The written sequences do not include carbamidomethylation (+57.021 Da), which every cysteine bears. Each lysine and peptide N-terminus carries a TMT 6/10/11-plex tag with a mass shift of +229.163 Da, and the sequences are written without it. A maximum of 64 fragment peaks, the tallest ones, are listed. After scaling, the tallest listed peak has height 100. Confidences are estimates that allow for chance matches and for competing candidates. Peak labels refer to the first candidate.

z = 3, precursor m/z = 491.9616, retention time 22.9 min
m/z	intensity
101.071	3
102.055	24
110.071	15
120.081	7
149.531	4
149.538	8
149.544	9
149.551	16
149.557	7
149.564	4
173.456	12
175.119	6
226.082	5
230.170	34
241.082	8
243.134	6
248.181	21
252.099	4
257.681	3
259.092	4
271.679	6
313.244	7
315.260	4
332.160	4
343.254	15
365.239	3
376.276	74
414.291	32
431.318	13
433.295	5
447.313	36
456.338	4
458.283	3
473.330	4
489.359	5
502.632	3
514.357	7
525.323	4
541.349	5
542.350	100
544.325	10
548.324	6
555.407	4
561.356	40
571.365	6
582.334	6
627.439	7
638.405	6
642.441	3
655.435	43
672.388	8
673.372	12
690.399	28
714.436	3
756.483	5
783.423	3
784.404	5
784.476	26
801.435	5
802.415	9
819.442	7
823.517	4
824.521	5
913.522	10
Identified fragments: 101.071: imm Q, 102.055: imm E, 230.170: whole tag, 241.082: int. EE-H2O, 243.134: int. LE, 259.092: int. EE, 315.260: a1, 343.254: b1, 376.276: y1, 414.291: b2, 447.313: y2, 514.357: a3, 525.323: b3-NH3, 542.350: b3, 544.325: y3-NH3, 561.356: y3, 627.439: a4, 638.405: b4-NH3, 655.435: b4, 672.388: y4-H2O, 673.372: y4-NH3, 690.399: y4, 756.483: a5, 784.476: b5, 801.435: y5-H2O, 802.415: y5-NH3, 819.442: y5, 913.522: b6
Matches:
- LAQLEENAK - 99%
Molecular formula: C59[13C]8H114N14[15N]2O20; Theoretical neutral mass: 1472.8604 Da; Mass error: +1.7 ppm; Intensity explained: 71%; Cleavages seen: 8 of 8; Protein match: Calcium-binding tyrosine phosphorylation-regulated protein (CABYR, O75952); Location: 365-373; Organism: Homo sapiens; Neutral mass: 1472.863 Da; Order not shown by the fragments: none

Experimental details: Taxon: Homo sapiens. The sample: material: sperm from semen; clinical group: normal. Proteins were cut into peptides with trypsin. Which instrument and fragmentation? Orbitrap Fusion and HCD.